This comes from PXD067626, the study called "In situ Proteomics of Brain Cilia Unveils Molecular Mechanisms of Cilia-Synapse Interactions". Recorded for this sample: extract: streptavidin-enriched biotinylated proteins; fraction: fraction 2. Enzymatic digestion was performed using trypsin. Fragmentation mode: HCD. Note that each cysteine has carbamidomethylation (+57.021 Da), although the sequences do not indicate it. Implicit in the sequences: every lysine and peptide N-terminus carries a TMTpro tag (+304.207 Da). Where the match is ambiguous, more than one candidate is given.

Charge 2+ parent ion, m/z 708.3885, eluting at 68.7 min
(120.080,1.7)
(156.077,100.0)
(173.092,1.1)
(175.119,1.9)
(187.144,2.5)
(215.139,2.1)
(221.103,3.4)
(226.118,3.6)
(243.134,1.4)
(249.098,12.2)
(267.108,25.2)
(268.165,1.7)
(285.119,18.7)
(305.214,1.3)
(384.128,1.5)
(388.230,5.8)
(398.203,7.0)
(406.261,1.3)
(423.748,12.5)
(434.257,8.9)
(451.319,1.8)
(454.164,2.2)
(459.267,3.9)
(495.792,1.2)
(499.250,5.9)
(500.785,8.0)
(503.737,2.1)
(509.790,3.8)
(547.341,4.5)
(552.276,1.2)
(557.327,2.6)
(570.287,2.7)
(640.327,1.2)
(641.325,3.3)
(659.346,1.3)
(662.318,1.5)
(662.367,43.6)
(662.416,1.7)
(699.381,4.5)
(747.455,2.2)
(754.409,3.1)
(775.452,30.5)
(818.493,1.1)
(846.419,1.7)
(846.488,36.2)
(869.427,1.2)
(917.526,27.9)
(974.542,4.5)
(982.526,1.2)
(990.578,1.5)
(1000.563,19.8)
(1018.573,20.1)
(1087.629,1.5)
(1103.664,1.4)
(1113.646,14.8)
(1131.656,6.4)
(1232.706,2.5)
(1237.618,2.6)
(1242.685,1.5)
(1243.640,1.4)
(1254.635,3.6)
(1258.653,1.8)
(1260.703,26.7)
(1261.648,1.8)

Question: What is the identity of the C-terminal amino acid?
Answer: H, histidine.

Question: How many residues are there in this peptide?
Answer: The peptide is 10 residues long.

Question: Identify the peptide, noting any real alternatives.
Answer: EIDIAATLEH
Reliability: 99%

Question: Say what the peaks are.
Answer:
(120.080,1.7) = unknown
(156.077,100.0) = y1+
(173.092,1.1) = internal AT
(175.119,1.9) = unknown
(187.144,2.5) = internal TL-CO
(215.139,2.1) = internal TL
(221.103,3.4) = unknown
(226.118,3.6) = unknown
(243.134,1.4) = internal LE
(249.098,12.2) = unknown
(267.108,25.2) = y2-H2O+
(268.165,1.7) = unknown
(285.119,18.7) = y2+
(305.214,1.3) = cleaved tag
(384.128,1.5) = unknown
(388.230,5.8) = unknown
(398.203,7.0) = y3+
(406.261,1.3) = a1+
(423.748,12.5) = unknown
(434.257,8.9) = b1+
(451.319,1.8) = unknown
(454.164,2.2) = unknown
(459.267,3.9) = unknown
(495.792,1.2) = unknown
(499.250,5.9) = y4+
(500.785,8.0) = unknown
(503.737,2.1) = unknown
(509.790,3.8) = unknown
(547.341,4.5) = b2+
(552.276,1.2) = y5-H2O+
(557.327,2.6) = unknown
(570.287,2.7) = y5+
(640.327,1.2) = unknown
(641.325,3.3) = y6+
(659.346,1.3) = unknown
(662.318,1.5) = unknown
(662.367,43.6) = b3+
(662.416,1.7) = unknown
(699.381,4.5) = prec-H2O++
(747.455,2.2) = a4+
(754.409,3.1) = y7+
(775.452,30.5) = b4+
(818.493,1.1) = a5+
(846.419,1.7) = unknown
(846.488,36.2) = b5+
(869.427,1.2) = y8+
(917.526,27.9) = b6+
(974.542,4.5) = unknown
(982.526,1.2) = y9+
(990.578,1.5) = a7+
(1000.563,19.8) = b7-H2O+
(1018.573,20.1) = b7+
(1087.629,1.5) = unknown
(1103.664,1.4) = a8+
(1113.646,14.8) = b8-H2O+
(1131.656,6.4) = b8+
(1232.706,2.5) = a9+
(1237.618,2.6) = unknown
(1242.685,1.5) = b9-H2O+
(1243.640,1.4) = unknown
(1254.635,3.6) = unknown
(1258.653,1.8) = unknown
(1260.703,26.7) = b9+
(1261.648,1.8) = unknown

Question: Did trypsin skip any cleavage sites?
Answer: Missed cleavages: none.